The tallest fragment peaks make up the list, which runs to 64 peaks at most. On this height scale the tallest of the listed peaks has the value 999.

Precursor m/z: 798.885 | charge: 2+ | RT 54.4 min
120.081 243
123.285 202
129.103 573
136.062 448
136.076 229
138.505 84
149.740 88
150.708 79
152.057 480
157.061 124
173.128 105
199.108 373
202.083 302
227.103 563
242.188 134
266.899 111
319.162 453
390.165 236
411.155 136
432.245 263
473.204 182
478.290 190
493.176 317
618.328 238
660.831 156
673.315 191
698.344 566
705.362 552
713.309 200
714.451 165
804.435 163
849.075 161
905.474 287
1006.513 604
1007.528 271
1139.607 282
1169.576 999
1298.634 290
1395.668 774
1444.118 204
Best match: SNPEYTTVSWLKDG
Chance of being right: 0.99
PTMs: none
Monoisotopic mass: 1595.7468 Da
Backbone bonds with an ion: 10 of 13
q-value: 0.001
Source protein: B-cell receptor CD22 (CD22, P20273)
Precursor neutral mass: 1595.755 Da
Stretches of unproven order: S1-N2, K12-G14
Interpreted peaks: 136.076 (Imm-Y), 199.108 (PE-CO internal), 202.083 (b2), 227.103 (PE internal), 242.188 (LK internal), 319.162 (y3), 390.165 (PEY internal), 411.155 (b4-NH3), 432.245 (y4), 618.328 (y5), 698.344 (y12++), 705.362 (y6), 804.435 (y7), 905.474 (y8), 1006.513 (y9), 1169.576 (y10), 1298.634 (y11), 1395.668 (y12)

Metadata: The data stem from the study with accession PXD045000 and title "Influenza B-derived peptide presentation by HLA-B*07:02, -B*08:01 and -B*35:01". The sample under study is from Homo sapiens. Recorded for this sample: strain: C1R.B*35:01; material: B-lymphoblastoid cells; genotype: transfected with HLA-B*35:01; treatment: uninfected; extract: HLA class I peptides immunopurified with W6/32 antibody; fraction: pool 3. The workflow contained no protease digestion step. Source instrument: Q Exactive.